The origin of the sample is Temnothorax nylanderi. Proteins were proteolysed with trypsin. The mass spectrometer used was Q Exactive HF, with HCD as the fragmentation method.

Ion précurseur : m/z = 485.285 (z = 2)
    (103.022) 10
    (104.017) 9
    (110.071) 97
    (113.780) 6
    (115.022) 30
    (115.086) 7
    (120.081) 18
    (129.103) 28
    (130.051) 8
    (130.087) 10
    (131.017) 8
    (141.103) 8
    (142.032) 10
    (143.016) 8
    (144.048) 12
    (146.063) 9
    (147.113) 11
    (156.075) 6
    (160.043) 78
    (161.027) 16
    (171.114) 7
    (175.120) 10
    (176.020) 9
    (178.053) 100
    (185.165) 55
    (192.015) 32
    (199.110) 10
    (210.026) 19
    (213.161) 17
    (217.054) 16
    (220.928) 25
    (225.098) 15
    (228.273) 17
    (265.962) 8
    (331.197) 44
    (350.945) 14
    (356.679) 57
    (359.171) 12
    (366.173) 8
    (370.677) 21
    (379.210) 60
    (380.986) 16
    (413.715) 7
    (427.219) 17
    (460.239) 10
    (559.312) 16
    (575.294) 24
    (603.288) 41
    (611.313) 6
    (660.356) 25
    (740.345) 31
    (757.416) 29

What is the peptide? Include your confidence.
VLPTVEPSK (prob. 0.99)

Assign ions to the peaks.
147.113 is y1; 331.197 is y3; 460.239 is y4; 559.312 is y5; 660.356 is y6; 757.416 is y7; 379.210 is y7 2+; 213.161 is b2; 129.103 is y1-H2O; 130.087 is y1-NH3; 185.165 is a2; 427.219 is PTVE internal

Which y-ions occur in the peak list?
y1, y3, y4, y5, y6 and y7.

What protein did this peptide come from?
Filamin-A isoform X6 (LOC112459901, A0A6J1QE50, Temnothorax curvispinosus), residues 1327 to 1335 (other genes whose proteins hold it: 1).